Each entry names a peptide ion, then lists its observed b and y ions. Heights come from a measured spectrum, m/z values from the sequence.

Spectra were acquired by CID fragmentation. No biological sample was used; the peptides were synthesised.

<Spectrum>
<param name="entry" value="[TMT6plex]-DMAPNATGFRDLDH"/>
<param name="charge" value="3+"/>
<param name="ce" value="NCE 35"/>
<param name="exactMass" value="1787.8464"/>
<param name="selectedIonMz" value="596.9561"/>
<x>817.3958 703.3402 547.2748 759.8823 758.3704 573.2703 859.4057 345.1971 655.3158 722.8355 384.1878 476.2376 516.2489 645.8267 829.4075 960.4534 271.1037 430.2065 480.7303 499.2147 621.7968 644.3275 657.3153 802.3842 401.6957 930.4553</x>
<ab>999 270 200 90 70 60 60 50 40 40 30 30 30 30 30 30 20 20 20 20 20 20 20 20 10 10</ab>
<ann>"b13^2+" "b11^2+" "b3" "b12^2+" "b5" "y10^2+" "y7" "b1" "y5" "y13^2+" "y3" "b2" "y9^2+" "b10^2+" "b6" "y8" "y2" "y7^2+" "y8^2+" "y4" "y11^2+" "b4" "y12^2+" "y6" "y6^2+" "b7"</ann>
</Spectrum>

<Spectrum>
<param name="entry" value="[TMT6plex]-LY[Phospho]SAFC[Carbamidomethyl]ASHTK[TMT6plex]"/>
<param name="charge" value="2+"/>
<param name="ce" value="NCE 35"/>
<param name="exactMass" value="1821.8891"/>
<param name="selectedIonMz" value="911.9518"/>
<x>376.2757 891.4215 477.3234 701.4144 772.4515 1122.4893 614.3823 1079.5505 932.4821 1051.4521 586.2839 744.3531 1150.5876 673.3160 740.8283 1237.6196 1447.6279 1480.6493 724.3176 1346.5802 619.3135 343.2543 575.7975 466.7447 540.2789 1209.5212</x>
<ab>999 899 470 430 380 300 290 260 250 250 230 220 220 210 210 200 190 190 170 140 120 110 60 50 50 30</ab>
<ann>"y1" "b5" "y2" "y4" "y5" "b7" "y3" "y7" "y6" "b6" "b2" "b4" "y8" "b3" "y10^2+" "y9" "b10" "y10" "b10^2+" "b9" "y9^2+" "b1" "y8^2+" "y6^2+" "y7^2+" "b8"</ann>
</Spectrum>

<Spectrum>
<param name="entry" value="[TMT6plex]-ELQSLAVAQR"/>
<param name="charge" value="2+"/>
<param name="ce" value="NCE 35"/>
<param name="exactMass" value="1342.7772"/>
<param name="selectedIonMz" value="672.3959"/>
<x>871.5087 985.5789 872.4948 970.5771 359.2128 744.4363 600.3555 472.2969 800.4716 1041.6141 687.3875 657.4042 544.3202 1169.6727 473.2831 374.2146 303.1775 329.2057</x>
<ab>999 919 869 789 779 559 539 490 450 400 350 300 290 290 200 150 40 30</ab>
<ann>"b6" "y9" "y8" "b7" "b1" "y7" "b3" "b2" "b5" "b8" "b4" "y6" "y5" "b9" "y4" "y3" "y2" "y6^2+"</ann>
</Spectrum>

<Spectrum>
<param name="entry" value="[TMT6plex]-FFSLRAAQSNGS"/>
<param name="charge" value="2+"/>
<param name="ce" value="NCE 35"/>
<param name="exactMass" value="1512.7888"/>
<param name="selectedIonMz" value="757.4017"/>
<x>704.8804 676.3696 1137.5647 611.3391 990.4963 575.8322 724.4232 377.2386 524.3070 619.3481 634.2791 569.2860 880.5242 1150.6571 563.2420 1022.5984 511.8029 790.3802 903.4643 476.2843 951.5613 492.2049 495.7518 1237.6891</x>
<ab>999 400 190 150 120 100 100 90 80 80 70 60 60 60 50 50 40 40 40 30 30 20 20 10</ab>
<ann>"b11^2+" "b10^2+" "y11" "b3" "y10" "b8^2+" "b4" "b1" "b2" "b9^2+" "y7" "y11^2+" "b5" "b8" "y6" "b7" "b7^2+" "y8" "y9" "b6^2+" "b6" "y5" "y10^2+" "b9"</ann>
</Spectrum>

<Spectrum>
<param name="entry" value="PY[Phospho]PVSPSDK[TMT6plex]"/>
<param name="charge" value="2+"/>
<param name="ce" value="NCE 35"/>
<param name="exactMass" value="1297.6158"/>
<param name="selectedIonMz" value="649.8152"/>
<x>958.5406 601.2888 675.3875 341.0897 762.4195 376.2757 537.2109 624.2429 479.7740 923.3546 578.3347 491.3027 381.7134 861.4879 438.1425 338.1974 808.3277</x>
<ab>999 659 649 609 529 320 320 280 160 110 60 40 30 30 20 10 10</ab>
<ann>"y7" "y8^2+" "y4" "b2" "y5" "y1" "b4" "b5" "y7^2+" "b8" "y3" "y2" "y5^2+" "y6" "b3" "y4^2+" "b7"</ann>
</Spectrum>

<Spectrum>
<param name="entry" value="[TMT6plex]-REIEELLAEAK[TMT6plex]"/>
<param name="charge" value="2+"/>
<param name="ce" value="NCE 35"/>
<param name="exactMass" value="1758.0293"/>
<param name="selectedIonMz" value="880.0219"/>
<x>1312.7310 447.3128 757.4406 1002.6033 647.3926 873.5607 376.2757 1383.7681 1112.6512 576.3555 760.4766 1183.6884 1373.7726 886.4832 1244.7300 999.5672 1131.6459 386.2713 628.3979 656.8691 515.3139 692.3877 592.3478 500.2873 556.8293 443.7452 687.3899</x>
<ab>999 849 749 689 440 420 390 380 370 340 300 300 280 260 240 180 180 170 150 130 100 80 60 50 40 30 20</ab>
<ann>"b9" "y2" "b4" "y7" "y4" "y6" "y1" "b10" "b7" "y3" "y5" "b8" "y10" "b5" "y9" "b6" "y8" "b1" "b3" "b9^2+" "b2" "b10^2+" "b8^2+" "b6^2+" "b7^2+" "b5^2+" "y10^2+"</ann>
</Spectrum>

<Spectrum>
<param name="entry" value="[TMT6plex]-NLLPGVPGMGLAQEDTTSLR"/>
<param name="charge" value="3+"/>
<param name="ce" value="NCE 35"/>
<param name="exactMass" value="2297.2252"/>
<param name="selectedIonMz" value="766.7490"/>
<x>823.5239 738.3616 570.3813 949.4585 821.4000 1020.4956 692.3574 375.2350 476.2827 577.3304 724.4555 1190.6012 288.2030 457.2972 864.9329 977.5981 1165.6600 661.3245 1108.6387 1475.7158 344.2131 475.2329 567.2935 595.8042 667.4340 1133.5797 1278.7441 689.8352 1349.7812 1378.6631</x>
<ab>999 809 390 230 160 160 150 120 100 100 90 70 50 50 50 40 40 30 30 30 20 20 20 20 20 20 20 10 10 10</ab>
<ann>"b6" "y14^2+" "b3" "y8" "y7" "y9" "y6" "y3" "y4" "y5" "b5" "y11" "y2" "b2" "y17^2+" "b8" "b10" "y12^2+" "b9" "y14" "b1" "y8^2+" "y10^2+" "y11^2+" "b4" "y10" "b11" "y13^2+" "b12" "y13"</ann>
</Spectrum>

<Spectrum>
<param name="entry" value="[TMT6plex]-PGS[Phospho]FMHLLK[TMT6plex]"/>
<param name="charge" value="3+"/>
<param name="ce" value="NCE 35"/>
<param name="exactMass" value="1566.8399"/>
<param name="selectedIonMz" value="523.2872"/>
<x>489.3598 602.4438 376.2757 483.7090 370.2550 540.2510 509.3095 596.7930 829.3517 435.7753 621.3194 870.5433 739.5027 301.7256 245.1835 384.2444 592.8087 698.3112 966.4106</x>
<ab>999 639 549 480 260 250 180 130 110 80 50 40 30 20 10 10 10 10 10</ab>
<ann>"y2" "y3" "y1" "b6^2+" "y4^2+" "b7^2+" "y6^2+" "b8^2+" "b5" "y5^2+" "y8^2+" "y5" "y4" "y3^2+" "y2^2+" "b2" "y7^2+" "b4" "b6"</ann>
</Spectrum>

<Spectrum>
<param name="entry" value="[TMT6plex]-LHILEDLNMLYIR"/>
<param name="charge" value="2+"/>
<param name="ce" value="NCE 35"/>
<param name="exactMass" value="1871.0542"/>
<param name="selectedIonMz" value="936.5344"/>
<x>1279.6715 922.5179 950.5508 480.3132 593.3973 1529.8145 1166.5874 1392.7555 654.8628 589.3425 343.2543 1037.5448 706.4813 835.5239 765.4109 711.4048 809.4338 1421.8024 1308.7184 695.3909 792.9365 1697.9498 564.3504 1063.6349 1177.6779 451.2664 475.7791 1584.8657 532.3211 640.3394 849.4785 288.2030</x>
<ab>999 869 659 619 579 559 490 480 470 460 420 420 410 350 210 180 180 180 160 120 110 110 100 100 100 90 90 90 70 70 60 20</ab>
<ann>"y10" "y7" "b6" "b2" "b3" "y12" "y9" "y11" "b9^2+" "b8^2+" "b1" "y8" "b4" "b5" "y12^2+" "b10^2+" "y6" "b10" "b9" "y5" "b11^2+" "b12" "y4" "b7" "b8" "y3" "b6^2+" "b11" "b7^2+" "y10^2+" "b12^2+" "y2"</ann>
</Spectrum>

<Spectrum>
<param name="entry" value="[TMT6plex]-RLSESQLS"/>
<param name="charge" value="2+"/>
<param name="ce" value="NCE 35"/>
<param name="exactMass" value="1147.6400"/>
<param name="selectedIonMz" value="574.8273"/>
<x>465.7639 522.3060 930.5206 358.2186 401.7346 715.4300 386.2713 499.3554 802.4620 219.1339</x>
<ab>999 370 180 110 70 40 30 30 30 20</ab>
<ann>"b6^2+" "b7^2+" "b6" "b4^2+" "b5^2+" "b4" "b1" "b2" "b5" "y2"</ann>
</Spectrum>

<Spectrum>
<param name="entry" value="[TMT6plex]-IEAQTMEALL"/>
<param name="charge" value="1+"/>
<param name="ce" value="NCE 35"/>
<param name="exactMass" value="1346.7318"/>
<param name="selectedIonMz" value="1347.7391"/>
<x>1216.6445 1103.5604 1032.5233 903.4807 772.4402 671.3926 472.2969 543.3340</x>
<ab>999 829 460 140 120 100 60 30</ab>
<ann>"b9" "b8" "b7" "b6" "b5" "b4" "b2" "b3"</ann>
</Spectrum>